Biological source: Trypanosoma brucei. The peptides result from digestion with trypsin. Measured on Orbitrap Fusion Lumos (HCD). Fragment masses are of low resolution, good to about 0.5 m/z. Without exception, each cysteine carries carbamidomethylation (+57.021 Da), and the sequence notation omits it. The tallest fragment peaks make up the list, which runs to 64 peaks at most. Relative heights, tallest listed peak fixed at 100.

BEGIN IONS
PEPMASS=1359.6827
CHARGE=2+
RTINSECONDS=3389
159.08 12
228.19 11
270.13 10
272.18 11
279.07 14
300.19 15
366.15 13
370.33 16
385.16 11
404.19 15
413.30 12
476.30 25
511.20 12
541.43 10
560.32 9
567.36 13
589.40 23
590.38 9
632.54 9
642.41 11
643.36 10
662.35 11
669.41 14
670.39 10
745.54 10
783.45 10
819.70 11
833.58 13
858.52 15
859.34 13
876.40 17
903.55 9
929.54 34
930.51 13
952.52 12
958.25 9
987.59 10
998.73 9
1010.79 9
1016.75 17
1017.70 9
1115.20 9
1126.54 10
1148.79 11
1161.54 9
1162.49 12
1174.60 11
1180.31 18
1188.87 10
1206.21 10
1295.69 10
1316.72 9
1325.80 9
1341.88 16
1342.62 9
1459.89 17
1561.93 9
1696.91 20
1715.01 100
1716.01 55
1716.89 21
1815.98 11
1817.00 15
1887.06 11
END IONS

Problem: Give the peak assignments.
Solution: 272.18 is a2, 300.19 is b2, 413.30 is b3, 476.30 is y6, 541.43 is b4, 589.40 is y7, 590.38 is y7 isotope, 669.41 is b5, 745.54 is y9, 903.55 is b7, 929.54 is y11, 930.51 is y11 isotope, 987.59 is b8-NH3, 1016.75 is y25-H2O^2 or y12, 1174.60 is y14, 1316.72 is b12, 1459.89 is y19, 1696.91 is y22-H2O, 1715.01 is y22, 1716.01 is y22 isotope, 1815.98 is y23, 1817.00 is y23 isotope, 1887.06 is y24

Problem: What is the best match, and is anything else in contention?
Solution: WLLQQYATPGTGGGGGGTSPSGVLGSGGAK
Assignment confidence: secure

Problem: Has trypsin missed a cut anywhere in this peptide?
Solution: None.

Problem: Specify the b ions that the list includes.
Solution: b2, b3, b4, b5, b7 and b12.

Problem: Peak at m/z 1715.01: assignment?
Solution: Ion: y22. m/z: 1715.01. Corresponds to the last 22 residues (PGTGGGGGGTSPSGVLGSGGAK), charge 1+.

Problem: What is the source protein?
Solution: Dynein heavy chain, putative (Tb11.01.3010, Q383F6), residues 3155 to 3184.